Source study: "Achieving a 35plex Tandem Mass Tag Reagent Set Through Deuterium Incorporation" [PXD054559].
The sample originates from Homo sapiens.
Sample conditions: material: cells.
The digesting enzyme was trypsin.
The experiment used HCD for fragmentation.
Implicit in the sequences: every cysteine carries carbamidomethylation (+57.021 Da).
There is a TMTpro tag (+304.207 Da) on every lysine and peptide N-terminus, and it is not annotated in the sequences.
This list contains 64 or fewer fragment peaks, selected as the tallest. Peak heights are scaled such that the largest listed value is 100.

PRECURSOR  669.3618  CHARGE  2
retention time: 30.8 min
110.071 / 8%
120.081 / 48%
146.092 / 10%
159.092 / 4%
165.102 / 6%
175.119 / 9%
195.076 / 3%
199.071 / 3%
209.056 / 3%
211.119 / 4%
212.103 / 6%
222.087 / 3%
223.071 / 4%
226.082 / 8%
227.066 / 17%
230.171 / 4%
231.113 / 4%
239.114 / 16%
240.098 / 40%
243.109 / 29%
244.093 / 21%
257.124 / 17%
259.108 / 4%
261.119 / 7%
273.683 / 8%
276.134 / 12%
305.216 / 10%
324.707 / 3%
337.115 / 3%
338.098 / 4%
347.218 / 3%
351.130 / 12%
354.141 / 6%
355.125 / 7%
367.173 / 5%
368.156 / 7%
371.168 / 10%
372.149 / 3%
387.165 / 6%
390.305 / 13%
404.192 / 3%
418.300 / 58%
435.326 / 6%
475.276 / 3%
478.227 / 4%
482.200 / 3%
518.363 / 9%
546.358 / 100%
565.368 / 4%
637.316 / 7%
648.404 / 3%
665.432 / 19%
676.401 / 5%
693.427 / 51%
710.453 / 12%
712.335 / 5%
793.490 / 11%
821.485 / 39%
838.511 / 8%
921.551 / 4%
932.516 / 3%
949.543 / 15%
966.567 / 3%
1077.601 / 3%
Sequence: LQFQQQQN (confident, 99%)
PTMs: only the fixed ones
Intensity explained: 64%
Bond coverage: 6 of 7
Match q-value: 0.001
Peak assignments: {"immonium F": 120.081, "y2-H2O": 243.109, "y2-NH3": 244.093, "internal QQ": 257.124, "y2": 261.119, "internal QF": 276.134, "intact tag": 305.216, "y3-H2O": 371.168, "y3-NH3": 372.149, "a1": 390.305, "internal QFQ": 404.192, "b1": 418.300, "a2": 518.363, "b2": 546.358, "a3": 665.432, "b3-NH3": 676.401, "b3": 693.427, "a4": 793.490, "b4": 821.485, "a5": 921.551, "b5-NH3": 932.516, "b5": 949.543, "b6": 1077.601}